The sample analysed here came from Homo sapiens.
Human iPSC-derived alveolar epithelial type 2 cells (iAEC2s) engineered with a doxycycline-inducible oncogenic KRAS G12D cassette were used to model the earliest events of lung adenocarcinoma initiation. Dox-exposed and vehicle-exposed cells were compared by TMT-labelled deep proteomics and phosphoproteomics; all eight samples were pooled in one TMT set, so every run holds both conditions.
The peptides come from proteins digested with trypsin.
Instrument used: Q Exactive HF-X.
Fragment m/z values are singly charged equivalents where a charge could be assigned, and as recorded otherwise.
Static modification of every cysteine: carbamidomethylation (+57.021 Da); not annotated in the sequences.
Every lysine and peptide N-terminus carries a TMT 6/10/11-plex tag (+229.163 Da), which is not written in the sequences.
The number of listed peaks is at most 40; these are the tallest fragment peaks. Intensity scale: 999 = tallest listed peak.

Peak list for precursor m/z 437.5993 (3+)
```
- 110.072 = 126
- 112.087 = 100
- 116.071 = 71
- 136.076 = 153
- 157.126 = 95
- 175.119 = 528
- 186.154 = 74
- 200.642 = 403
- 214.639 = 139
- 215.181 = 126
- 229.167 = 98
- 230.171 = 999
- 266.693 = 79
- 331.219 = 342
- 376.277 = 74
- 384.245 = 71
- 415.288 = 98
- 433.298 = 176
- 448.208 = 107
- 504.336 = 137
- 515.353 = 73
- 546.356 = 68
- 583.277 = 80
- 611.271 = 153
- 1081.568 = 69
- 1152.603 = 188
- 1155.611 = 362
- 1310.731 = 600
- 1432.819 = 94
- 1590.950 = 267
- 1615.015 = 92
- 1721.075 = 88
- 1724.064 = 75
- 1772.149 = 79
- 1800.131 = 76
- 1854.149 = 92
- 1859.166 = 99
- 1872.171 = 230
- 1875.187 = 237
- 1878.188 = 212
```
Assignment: TPPPGQAGK 0.90
Chemical formula: C53[13C]8H101N13[15N]2O16
Monoisotopic mass: 1309.7760 Da
Mass error: +0.1 ppm
Matched intensity: 25%
Cleavages seen: 4 of 8
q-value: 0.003
Order not fixed by the main ion series: P2-Q6
Fragment ions:
ion	m/z
whole tag	230.171
b1	331.219
y1	376.277
y2-H2O	415.288
y2	433.298
y3	504.336